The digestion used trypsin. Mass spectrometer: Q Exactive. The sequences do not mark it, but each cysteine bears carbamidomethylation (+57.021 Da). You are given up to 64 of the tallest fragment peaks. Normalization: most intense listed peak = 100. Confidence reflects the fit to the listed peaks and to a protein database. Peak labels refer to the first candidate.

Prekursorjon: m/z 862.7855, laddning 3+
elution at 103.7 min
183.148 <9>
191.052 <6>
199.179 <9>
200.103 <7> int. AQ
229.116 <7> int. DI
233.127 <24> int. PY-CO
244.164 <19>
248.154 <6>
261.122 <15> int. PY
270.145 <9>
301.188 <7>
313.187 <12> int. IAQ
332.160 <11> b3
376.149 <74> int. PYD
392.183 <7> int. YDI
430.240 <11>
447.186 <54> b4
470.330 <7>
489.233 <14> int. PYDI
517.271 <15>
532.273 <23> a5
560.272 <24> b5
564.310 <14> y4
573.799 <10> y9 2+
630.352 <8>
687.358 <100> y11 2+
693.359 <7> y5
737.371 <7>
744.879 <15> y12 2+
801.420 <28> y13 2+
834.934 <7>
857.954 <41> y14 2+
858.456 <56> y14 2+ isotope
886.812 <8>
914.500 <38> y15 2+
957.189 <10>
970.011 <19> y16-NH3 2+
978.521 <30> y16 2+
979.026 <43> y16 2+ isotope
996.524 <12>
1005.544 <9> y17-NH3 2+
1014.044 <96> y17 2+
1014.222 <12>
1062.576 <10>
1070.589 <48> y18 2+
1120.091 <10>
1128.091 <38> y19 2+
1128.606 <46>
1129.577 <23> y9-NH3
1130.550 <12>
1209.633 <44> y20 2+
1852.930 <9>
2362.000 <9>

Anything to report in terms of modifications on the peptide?
No, there is none to report.

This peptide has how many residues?
Peptide length = 22 residues.

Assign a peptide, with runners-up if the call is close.
1. APYDIAQIIIDNLPAREELFER [0.99]

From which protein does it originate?
Arginine--tRNA ligase (argS, A0A0K2GGE3), residues 66 to 87.